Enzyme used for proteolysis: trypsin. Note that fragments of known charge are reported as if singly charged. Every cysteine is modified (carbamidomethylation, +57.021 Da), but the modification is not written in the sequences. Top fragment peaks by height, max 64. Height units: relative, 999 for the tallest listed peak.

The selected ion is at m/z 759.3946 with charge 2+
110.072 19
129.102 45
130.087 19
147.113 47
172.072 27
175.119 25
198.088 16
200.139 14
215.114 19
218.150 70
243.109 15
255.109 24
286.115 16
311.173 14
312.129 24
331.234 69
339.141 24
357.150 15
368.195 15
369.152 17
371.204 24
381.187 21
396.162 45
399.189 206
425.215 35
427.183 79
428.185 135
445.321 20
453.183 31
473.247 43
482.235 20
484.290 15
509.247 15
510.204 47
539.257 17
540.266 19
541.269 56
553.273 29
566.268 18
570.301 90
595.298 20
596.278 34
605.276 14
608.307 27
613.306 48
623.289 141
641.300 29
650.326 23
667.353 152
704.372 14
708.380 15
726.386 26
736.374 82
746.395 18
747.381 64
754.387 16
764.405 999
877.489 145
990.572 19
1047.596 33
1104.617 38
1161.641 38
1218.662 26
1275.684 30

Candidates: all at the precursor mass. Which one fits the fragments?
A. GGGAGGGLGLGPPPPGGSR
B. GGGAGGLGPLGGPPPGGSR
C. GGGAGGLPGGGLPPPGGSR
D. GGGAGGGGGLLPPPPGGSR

Option D. Counting the matched b and y ions gives 13 for A, 10 for B, 10 for C and 17 for D.

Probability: 0.99
Matched peaks: b_3 = 172.072; y_1 = 175.119; a_4 = 215.114; b_4 = 243.109; b_6-H2O = 339.141; b_6 = 357.150; b_7-H2O = 396.162; b_8-H2O = 453.183; y_5 = 473.247; b_9-H2O = 510.204; y_6-NH3 = 553.273; y_6 = 570.301; a_10 = 613.306; b_10-H2O = 623.289; b_10 = 641.300; y_7-NH3 = 650.326; y_7 = 667.353; a_11 = 726.386; b_11-H2O = 736.374; y_8-H2O = 746.395; y_8-NH3 = 747.381; b_11 = 754.387; y_8 = 764.405; y_9 = 877.489; y_10 = 990.572; y_11 = 1047.596; y_12 = 1104.617; y_13 = 1161.641; y_14 = 1218.662; y_15 = 1275.684